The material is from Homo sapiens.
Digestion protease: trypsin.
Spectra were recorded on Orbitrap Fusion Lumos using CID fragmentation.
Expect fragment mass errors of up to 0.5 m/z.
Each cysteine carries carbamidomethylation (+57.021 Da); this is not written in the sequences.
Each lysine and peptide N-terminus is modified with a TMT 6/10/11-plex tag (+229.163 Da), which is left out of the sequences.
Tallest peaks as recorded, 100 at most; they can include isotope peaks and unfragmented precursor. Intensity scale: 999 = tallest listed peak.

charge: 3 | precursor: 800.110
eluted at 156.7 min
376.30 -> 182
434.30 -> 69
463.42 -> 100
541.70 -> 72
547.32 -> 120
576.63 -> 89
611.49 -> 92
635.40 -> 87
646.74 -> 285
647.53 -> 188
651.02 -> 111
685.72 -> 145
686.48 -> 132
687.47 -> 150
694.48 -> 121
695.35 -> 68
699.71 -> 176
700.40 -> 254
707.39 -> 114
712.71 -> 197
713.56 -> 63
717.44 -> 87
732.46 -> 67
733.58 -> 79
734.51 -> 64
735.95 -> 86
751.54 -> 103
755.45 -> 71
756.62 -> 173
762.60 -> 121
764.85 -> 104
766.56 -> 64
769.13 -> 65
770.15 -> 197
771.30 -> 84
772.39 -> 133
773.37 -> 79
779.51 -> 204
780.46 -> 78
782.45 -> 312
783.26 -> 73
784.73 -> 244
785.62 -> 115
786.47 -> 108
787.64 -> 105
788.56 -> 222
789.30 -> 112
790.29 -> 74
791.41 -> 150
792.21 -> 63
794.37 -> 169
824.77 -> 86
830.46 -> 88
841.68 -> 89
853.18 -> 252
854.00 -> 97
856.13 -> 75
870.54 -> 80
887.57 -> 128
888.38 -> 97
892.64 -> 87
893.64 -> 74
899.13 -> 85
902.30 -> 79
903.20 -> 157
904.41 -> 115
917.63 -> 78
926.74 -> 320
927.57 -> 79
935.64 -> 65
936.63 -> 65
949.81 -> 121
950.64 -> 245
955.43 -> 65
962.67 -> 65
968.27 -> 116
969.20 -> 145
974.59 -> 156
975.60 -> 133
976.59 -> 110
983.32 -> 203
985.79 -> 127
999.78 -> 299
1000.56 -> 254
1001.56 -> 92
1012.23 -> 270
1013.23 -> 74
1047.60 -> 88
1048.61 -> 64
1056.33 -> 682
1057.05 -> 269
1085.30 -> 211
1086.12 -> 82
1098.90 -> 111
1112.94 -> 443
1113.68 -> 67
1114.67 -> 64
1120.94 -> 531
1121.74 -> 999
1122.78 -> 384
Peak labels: b2 = 434.30; b3 = 547.32; y10^2 = 576.63; b4 = 694.48; b4 isotope = 695.35; y6 = 717.44; y13^2 = 732.46; b5 = 751.54; b12^2 = 756.62; prec-H2O^3 = 794.37; y15^2 = 824.77; y7 = 830.46; b14^2 = 841.68; y16^2 = 853.18; y8 = 887.57; y17^2 = 926.74; b7 = 935.64; y18^2 = 983.32; b17^2 = 999.78; b18^2 = 1056.33; b19^2 = 1112.94
Leading candidate: GFLFGPSLAQELGLGCVLIR with a sodium ion in place of a proton (+21.982 Da); the site is not settled
Assignment confidence: 0.90
Protein match: Adenine phosphoribosyltransferase (APRT, P07741) | Organism: Homo sapiens